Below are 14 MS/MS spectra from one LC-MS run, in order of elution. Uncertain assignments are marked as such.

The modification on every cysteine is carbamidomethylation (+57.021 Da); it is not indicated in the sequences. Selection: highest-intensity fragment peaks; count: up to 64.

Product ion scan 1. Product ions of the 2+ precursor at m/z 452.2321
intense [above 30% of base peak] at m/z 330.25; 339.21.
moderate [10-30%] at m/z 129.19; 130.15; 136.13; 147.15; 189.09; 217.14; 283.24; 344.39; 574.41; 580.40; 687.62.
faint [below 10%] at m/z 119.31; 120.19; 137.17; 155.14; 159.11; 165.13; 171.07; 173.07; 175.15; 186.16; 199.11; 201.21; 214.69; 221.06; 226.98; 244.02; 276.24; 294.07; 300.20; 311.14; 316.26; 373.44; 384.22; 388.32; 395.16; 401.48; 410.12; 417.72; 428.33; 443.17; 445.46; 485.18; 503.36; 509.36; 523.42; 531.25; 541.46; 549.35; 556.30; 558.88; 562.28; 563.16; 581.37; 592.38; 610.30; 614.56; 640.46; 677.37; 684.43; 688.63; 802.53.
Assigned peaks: y1 (147.15), y2 (294.07), y3 (395.16), y4 (523.42), y5 (580.40), y6 (677.37), y6(2+) (339.21), b2 (226.98), b5 (509.36), b6 (610.30), y1-H2O (129.19), y2-H2O (276.24), y5-H2O (562.28), y6-H2O(2+) (330.25), b6-H2O (592.38), a2 (199.11), precursor-H2O(2+) (443.17), imm. F (120.19), y5 13C (581.37)
Candidates, best first:
1) [Gln->pyro-Glu]-QDPGKTFK, 95%
Formula: C41H62N10O13
Stretches of unproven order: Q1-D2

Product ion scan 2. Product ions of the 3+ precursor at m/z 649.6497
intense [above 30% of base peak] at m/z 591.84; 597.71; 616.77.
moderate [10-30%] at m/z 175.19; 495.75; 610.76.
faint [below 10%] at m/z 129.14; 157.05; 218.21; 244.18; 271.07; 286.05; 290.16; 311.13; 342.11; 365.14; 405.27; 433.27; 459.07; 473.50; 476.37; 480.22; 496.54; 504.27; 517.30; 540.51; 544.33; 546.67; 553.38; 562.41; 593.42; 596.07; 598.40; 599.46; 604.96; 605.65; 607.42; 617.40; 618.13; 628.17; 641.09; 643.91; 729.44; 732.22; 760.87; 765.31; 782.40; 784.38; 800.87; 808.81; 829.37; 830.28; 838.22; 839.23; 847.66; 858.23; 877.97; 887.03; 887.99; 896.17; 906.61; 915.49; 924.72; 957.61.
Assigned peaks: y1 (175.19), y2 (290.16), y9(2+) (562.41), y16(3+) (597.71), y17(3+) (616.77), b4 (311.13), b17(3+) (591.84), a2 (129.14), y9-H2O(2+) or b16(3+) (553.38), y10-H2O(2+) or y17-H2O(3+) (610.76)
Candidates, best first:
1) VGPGGVEIDDGRGYREDR, 95%
Formula: C80H127N27O30
Stretches of unproven order: P3-G4, G5-D9, D10-E16

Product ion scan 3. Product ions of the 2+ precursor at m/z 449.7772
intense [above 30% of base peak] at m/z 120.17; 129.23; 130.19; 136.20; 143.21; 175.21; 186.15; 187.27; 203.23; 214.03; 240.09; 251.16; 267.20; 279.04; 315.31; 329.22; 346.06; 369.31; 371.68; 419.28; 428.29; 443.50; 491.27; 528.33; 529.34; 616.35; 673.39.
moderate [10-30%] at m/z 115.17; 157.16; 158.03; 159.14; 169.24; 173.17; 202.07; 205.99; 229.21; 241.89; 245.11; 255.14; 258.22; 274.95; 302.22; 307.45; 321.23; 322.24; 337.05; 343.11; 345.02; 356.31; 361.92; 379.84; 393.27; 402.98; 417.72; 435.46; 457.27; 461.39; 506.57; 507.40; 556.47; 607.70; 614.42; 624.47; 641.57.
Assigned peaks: -
Candidates, best first: no peptide assigned

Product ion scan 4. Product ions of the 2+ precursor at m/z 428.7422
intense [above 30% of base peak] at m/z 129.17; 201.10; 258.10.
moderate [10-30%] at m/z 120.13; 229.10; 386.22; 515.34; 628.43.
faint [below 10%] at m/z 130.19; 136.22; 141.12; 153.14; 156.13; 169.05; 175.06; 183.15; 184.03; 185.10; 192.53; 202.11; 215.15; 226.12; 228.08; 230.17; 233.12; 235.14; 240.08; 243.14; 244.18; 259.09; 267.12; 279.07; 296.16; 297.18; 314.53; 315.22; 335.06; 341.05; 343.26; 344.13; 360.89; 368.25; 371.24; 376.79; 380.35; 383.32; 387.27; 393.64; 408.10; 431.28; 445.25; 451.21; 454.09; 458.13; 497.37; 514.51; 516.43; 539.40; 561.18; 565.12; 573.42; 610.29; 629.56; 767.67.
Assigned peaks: y3 (258.10), y4 (386.22), y5 (515.34), y6 (628.43), b2 (229.10), y3-H2O (240.08), a2 (201.10), y4 13C (387.27), y5 13C (516.43), y6 13C (629.56)
Candidates, best first:
1) DLLEKPAA, 95%
Formula: C38H65N9O13
Stretches of unproven order: D1-L2, P6-A8

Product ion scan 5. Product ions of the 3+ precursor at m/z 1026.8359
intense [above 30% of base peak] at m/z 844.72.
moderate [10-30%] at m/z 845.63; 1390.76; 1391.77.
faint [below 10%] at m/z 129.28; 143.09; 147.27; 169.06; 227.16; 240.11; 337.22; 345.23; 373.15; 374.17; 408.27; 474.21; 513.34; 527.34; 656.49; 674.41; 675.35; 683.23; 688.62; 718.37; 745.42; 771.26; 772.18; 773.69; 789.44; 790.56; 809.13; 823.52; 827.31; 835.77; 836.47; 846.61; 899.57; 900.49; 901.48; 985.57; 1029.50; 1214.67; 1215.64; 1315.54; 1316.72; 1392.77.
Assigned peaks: -
Candidates, best first: no confident match

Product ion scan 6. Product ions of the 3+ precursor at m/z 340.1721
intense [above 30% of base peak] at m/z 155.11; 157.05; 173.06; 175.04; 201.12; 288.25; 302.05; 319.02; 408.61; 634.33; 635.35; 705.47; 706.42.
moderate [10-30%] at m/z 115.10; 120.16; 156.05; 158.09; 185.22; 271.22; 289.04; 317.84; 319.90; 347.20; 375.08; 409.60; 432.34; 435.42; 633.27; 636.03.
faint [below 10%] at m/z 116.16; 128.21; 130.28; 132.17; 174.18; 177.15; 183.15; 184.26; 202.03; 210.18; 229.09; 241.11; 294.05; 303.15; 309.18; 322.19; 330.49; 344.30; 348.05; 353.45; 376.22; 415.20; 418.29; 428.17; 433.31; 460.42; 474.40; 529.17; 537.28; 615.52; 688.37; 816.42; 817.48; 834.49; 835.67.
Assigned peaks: -
Candidates, best first: no confident match

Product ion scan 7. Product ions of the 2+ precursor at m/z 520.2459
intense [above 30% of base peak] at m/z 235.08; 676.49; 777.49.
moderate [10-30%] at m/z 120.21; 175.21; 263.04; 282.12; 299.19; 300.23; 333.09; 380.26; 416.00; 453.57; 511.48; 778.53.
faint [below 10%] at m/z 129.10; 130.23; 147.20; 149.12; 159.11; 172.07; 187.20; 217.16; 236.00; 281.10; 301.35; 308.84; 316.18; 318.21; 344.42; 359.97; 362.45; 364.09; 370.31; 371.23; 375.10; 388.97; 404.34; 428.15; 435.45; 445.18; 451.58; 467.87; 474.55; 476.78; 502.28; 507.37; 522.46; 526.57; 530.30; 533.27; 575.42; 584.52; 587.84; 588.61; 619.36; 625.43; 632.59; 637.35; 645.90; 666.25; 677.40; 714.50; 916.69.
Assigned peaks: y1 (147.20), y2 (333.09), y3 (404.34), y5 (619.36), y6 (676.49), y7 (777.49), b2 (263.04), y1-NH3 (130.23), y7-H2O(2+) (380.26), a2 (235.08), precursor-H2O(2+) (511.48), imm. F (120.21), imm. W (159.11), y6 13C (677.40), y7 13C (778.53)
Candidates, best first:
1) DFTGSQAWK, 85%
Formula: C47H66N12O15
Stretches of unproven order: D1-F2, S5-Q6

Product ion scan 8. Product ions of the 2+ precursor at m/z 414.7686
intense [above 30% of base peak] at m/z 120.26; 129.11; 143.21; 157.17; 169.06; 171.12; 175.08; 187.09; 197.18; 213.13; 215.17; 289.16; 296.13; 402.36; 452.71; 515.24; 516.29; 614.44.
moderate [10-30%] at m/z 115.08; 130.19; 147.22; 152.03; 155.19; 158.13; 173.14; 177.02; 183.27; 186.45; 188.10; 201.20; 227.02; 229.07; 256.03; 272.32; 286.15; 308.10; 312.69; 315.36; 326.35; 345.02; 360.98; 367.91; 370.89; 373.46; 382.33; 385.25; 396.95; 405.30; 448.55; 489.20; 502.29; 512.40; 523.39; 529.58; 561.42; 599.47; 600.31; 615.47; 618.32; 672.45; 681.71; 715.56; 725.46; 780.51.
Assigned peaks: y1 (175.08), y3 (289.16), y4 (402.36), y5 (515.24), y6 (614.44), y7 (715.56), b2 (215.17), y1-H2O (157.17), y4-NH3 (385.25), b2-H2O (197.18), b3-H2O (296.13), a2 (187.09), a3 (286.15), y5 13C (516.29), y6 13C (615.47)
Candidates, best first:
1) LTVILGGR, 90%
Formula: C37H69N11O10
Stretches of unproven order: none

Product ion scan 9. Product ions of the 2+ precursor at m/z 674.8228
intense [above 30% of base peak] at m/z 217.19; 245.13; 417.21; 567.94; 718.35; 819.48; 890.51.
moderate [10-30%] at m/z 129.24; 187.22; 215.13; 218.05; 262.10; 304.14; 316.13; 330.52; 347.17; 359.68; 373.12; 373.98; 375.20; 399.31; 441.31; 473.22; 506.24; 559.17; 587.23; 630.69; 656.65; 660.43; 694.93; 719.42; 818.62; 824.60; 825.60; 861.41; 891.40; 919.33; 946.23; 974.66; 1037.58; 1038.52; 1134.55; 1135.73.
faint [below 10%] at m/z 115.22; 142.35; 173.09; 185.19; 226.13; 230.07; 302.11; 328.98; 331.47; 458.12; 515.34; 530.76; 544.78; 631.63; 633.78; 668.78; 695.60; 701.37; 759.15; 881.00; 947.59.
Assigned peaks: y2 (304.14), y4 (506.24), y6 (718.35), y6(2+) (359.68), y7 (819.48), y8 (890.51), y9 (1037.58), y10 (1134.55), y10(2+) (567.94), b2 (215.13), y6-NH3 (701.37), b4-H2O (441.31), b8-H2O (825.60), a2 (187.22), y6 13C (719.42), y8 13C (891.40), y9 13C (1038.52)
Candidates, best first:
1) LTPFATPDSDER, 95%
Formula: C58H89N15O22
Stretches of unproven order: L1-T2, P7-D8, S9-D10, E11-R12

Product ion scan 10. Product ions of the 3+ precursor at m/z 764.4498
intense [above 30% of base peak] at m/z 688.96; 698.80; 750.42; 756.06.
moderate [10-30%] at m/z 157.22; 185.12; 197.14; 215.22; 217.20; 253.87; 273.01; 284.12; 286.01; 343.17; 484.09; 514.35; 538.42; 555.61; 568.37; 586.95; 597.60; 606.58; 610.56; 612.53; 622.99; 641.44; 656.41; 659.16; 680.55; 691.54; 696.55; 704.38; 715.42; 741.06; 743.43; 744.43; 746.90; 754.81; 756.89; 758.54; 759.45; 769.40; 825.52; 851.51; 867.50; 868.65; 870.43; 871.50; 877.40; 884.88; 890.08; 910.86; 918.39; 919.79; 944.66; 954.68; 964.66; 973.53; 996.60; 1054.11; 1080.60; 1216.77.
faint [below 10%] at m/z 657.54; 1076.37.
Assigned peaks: -
Candidates, best first: unassigned

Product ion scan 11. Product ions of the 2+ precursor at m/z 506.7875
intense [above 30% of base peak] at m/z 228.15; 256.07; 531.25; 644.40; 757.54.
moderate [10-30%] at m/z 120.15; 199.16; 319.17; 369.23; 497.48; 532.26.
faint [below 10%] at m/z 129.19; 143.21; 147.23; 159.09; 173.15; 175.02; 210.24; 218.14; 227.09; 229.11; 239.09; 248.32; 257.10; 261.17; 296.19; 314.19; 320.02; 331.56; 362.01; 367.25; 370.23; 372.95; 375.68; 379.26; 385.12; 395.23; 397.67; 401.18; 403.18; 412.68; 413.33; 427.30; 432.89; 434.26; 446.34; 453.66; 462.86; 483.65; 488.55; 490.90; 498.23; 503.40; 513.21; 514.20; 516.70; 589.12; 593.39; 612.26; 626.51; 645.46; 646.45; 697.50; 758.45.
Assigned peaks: -
Candidates, best first: not identified

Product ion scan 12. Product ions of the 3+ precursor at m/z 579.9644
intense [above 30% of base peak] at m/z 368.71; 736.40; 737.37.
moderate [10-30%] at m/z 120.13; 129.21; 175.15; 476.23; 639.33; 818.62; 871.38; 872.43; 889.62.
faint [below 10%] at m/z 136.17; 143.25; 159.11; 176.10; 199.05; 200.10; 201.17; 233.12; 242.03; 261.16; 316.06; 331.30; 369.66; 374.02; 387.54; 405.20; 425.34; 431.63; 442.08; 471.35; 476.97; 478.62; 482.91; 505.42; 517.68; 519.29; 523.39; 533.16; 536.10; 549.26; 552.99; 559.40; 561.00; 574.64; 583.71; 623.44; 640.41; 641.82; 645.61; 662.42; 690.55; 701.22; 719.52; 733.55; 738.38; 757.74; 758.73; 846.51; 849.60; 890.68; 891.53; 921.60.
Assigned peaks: y1 (175.15), y3 (476.23), y4 (639.33), y5 (736.40), y5(2+) (368.71), y6 (849.60), b2 (200.10), b8 (889.62), b8-NH3 (872.43), imm. F (120.13), imm. Y (136.17), imm. W (159.11), y4 13C (640.41), y5 13C (737.37), b8 13C (890.68)
Candidates, best first:
1) AKWFGVEALPYWDR, 98%
Formula: C85H116N20O20
Stretches of unproven order: A1-K2, W3-A8, W12-D13

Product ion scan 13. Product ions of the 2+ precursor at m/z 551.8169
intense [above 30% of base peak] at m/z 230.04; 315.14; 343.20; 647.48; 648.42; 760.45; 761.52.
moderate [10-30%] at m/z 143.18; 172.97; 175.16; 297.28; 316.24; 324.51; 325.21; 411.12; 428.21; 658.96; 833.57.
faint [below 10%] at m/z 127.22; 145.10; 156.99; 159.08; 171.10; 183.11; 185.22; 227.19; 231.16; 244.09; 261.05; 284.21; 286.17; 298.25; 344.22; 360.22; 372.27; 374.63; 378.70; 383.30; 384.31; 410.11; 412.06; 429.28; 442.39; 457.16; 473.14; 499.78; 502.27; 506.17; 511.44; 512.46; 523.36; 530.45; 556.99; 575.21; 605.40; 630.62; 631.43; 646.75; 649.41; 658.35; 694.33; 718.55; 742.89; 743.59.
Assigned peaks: -
Candidates, best first: no confident match

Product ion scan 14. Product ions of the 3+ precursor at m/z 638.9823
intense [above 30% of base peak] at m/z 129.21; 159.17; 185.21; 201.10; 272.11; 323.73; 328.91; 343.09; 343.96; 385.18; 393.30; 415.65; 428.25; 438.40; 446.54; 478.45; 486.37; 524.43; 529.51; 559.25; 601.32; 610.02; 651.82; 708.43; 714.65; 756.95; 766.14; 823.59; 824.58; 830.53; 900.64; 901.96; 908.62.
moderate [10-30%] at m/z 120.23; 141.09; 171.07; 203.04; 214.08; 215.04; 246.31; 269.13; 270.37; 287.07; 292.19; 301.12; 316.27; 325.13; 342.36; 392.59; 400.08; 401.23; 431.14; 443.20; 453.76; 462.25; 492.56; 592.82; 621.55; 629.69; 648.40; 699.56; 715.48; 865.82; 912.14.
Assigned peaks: y2 (246.31), y3 (393.30), y6 (714.65), y7 (900.64), y8(2+) (486.37), y11(2+) (651.82), y12(2+) (708.43), y13(2+) (766.14), y14(2+) (823.59), y16(2+) (908.62), b3 (270.37), b4 (385.18), a2 (129.21), y5 or b11(2+) (601.32), imm. F (120.23), imm. W (159.17), y6 13C (715.48)
Candidates, best first:
1) VGLDDLSDEAWIAHFAR, 98%
Formula: C86H127N23O27
Stretches of unproven order: G2-L3, S7-E9, I12-H14, A16-R17

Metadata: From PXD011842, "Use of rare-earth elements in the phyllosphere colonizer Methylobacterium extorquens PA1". The sample was sourced from Methylorubrum extorquens PA1. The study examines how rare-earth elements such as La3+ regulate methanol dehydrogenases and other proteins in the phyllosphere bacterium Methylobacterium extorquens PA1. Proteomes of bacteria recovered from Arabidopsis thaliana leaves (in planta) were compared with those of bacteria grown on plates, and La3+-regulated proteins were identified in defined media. Sample details: strain: PA1; material: bacterial cells. Proteolysis was carried out with trypsin. Mass spectrometer: Orbitrap Fusion. Fragmentation method: HCD. Fragment m/z values are accurate only to about 0.5.